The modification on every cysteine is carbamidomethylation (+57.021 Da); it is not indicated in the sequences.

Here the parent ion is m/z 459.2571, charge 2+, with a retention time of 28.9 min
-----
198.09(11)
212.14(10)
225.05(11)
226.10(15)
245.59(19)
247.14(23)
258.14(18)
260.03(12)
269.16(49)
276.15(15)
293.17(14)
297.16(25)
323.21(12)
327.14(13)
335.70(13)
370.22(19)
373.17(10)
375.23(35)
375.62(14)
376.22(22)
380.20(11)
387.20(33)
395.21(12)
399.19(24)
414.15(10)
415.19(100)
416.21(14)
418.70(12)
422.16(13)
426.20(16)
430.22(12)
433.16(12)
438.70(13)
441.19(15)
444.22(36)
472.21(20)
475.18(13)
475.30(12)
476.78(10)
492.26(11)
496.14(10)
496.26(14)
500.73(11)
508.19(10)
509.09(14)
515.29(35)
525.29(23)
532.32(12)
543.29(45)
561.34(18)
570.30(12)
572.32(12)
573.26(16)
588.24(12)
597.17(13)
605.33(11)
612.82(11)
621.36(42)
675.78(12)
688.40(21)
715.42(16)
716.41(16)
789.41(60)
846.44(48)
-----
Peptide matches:
* GVS[Dehydrated]AFVVEK 85%
Mods: dehydration on S3
Elemental formula: C43H68N10O12
Theoretical neutral mass: 916.5018 Da
Error: -2.4 ppm
Intensity explained: 26%
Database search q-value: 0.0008
Source protein: Acyl-CoA dehydrogenase, short-chain specific (CCNA_01412, A0A0H3C6G8)
Location: 180-188
Taxon: Caulobacter vibrioides
Stretches of unproven order: G1-A4, E8-K9
Annotation:
a4: 269.16
b6: 543.29
y5: 621.36
b5: 444.22
y3: 375.23
a6: 515.29
b4: 297.16
b6-H2O: 525.29
y2-H2O: 258.14
y2: 276.15

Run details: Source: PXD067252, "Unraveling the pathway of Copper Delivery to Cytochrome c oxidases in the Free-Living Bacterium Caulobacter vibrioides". The sample is from Caulobacter vibrioides NA1000. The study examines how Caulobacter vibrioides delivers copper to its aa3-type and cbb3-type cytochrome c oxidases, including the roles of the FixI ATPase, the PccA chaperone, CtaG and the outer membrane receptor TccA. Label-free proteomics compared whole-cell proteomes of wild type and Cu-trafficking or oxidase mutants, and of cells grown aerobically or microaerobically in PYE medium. Experimental condition: strain: NA1000; material: whole cells. Digestion was done with trypsin. The measurements were made on timsTOF Pro.